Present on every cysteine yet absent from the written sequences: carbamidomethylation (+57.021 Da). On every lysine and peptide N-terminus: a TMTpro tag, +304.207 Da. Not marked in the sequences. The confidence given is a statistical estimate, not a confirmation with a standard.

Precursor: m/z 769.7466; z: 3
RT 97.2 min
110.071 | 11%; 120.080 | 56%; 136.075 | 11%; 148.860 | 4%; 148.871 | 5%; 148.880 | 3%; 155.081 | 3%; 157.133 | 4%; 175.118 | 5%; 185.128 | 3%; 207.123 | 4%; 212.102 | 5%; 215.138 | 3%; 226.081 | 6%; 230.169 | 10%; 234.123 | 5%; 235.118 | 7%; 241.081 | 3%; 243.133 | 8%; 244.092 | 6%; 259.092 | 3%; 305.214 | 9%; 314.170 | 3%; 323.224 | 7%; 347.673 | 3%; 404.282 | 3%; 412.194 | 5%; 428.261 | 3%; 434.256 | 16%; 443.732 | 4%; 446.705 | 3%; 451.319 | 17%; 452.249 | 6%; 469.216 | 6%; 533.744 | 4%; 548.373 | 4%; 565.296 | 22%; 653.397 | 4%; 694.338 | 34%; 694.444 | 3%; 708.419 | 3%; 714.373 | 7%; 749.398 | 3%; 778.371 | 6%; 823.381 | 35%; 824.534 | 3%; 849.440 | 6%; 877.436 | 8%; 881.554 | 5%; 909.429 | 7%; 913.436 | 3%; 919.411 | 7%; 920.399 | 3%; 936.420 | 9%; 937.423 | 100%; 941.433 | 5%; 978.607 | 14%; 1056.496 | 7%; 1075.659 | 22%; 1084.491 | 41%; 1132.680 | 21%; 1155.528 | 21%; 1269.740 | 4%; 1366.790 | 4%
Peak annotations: y11 at 1075.659, y12 at 1132.680, y10 at 978.607, Imm-Y at 136.075, Imm-H at 110.071, intact tag at 305.214, b6-64 at 877.436, b5-64 at 714.373, b5 at 778.371, b1 at 452.249, y1 at 175.118, b6 at 941.433, y9 at 881.554, y14 at 1366.790, y13 at 1269.740, y8 at 824.534, a6 at 913.436
Likeliest peptide: M[+15.9949]PDGGYPHGPPGPLGLLGVR
Probability correct: 0.99
Formula: C98[13C]7H164N26[15N]2O28S
Monoisotopic mass: 2306.2166 Da
Precursor mass error: +0.6 ppm
Intensity explained: 22%
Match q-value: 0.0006
Protein's organism: Mus musculus
Order not fixed by the main ion series: P2-G5, P13-V19

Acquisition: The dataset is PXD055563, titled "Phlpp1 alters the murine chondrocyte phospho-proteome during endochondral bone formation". The sample comes from Mus musculus. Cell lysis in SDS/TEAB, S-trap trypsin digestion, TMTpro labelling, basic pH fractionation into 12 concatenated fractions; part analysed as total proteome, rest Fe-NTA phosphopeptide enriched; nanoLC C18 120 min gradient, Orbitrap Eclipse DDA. The sample: material: chondrocytes; extract: total protein (unenriched); fraction: 12. Digested with trypsin.